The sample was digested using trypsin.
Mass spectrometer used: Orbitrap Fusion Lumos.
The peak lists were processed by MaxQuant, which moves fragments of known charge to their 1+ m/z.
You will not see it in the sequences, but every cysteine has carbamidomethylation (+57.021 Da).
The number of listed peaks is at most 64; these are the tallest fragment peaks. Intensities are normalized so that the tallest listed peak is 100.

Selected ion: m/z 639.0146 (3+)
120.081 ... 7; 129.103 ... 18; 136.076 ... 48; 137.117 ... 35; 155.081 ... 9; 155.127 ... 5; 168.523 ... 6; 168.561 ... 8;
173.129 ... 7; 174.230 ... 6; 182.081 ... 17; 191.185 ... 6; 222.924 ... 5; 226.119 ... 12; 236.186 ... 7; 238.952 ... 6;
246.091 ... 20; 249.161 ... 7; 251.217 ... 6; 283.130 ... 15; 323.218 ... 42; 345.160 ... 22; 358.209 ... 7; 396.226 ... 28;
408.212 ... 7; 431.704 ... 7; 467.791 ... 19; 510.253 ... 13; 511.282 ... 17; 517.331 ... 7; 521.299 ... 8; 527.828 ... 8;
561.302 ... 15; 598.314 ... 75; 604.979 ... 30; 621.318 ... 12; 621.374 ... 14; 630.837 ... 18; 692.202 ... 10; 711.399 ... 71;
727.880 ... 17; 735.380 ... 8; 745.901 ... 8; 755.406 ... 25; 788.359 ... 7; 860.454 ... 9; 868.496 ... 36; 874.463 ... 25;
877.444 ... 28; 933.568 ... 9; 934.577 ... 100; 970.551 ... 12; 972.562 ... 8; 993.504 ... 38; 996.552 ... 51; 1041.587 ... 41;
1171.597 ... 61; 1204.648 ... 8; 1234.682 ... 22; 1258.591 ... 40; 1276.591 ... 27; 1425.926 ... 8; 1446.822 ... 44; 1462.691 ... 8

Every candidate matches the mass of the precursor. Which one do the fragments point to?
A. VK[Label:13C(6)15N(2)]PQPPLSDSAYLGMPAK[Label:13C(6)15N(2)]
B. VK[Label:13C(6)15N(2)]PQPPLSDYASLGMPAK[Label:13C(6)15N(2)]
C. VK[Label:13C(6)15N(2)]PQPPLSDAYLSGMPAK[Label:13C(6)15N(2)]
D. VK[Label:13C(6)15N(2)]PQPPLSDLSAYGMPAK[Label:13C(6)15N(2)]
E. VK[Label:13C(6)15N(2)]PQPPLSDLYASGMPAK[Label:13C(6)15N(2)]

Answer: C

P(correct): 0.99
Labelled peaks:
- y6, 598.31
- y7, 711.40
- Y immonium, 136.08
- y3, 323.22
- b10, 1041.59
- y1-H2O, 137.12
- y8, 874.46
- y5, 511.28
- y14++, 727.88
- b9, 970.55
- b11, 1204.65
- b10++, 521.30
- b2, 236.19
- y1, 155.13